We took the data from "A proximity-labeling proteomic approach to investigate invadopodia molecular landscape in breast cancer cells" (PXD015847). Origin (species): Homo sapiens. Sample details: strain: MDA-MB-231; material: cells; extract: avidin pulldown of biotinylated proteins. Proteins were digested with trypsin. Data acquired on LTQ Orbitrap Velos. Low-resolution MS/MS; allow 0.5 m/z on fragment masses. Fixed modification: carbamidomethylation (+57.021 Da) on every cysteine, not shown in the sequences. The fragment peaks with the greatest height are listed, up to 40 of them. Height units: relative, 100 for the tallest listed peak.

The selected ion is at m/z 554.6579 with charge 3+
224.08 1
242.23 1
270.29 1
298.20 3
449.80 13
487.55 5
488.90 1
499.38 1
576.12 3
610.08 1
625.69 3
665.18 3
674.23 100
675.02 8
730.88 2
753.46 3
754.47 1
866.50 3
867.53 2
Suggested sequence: N[Deamidated]SIPVSPVRPKPIEK
Conf.: long shot, 20%
Runners-up: NSIPVSPVR[Deamidated]PKPIEK (long shot, 10%); other (likely, 70%)
Precursor neutral mass: 1660.952 Da
Identified fragments (top candidate):
* 298.20 = b(3)-H2O
* 449.80 = y(12) 3+
* 487.55 = y(13) 3+
* 576.12 = y(10) 2+
* 625.69 = y(11) 2+
* 665.18 = y(12)-H2O 2+
* 674.23 = y(12) 2+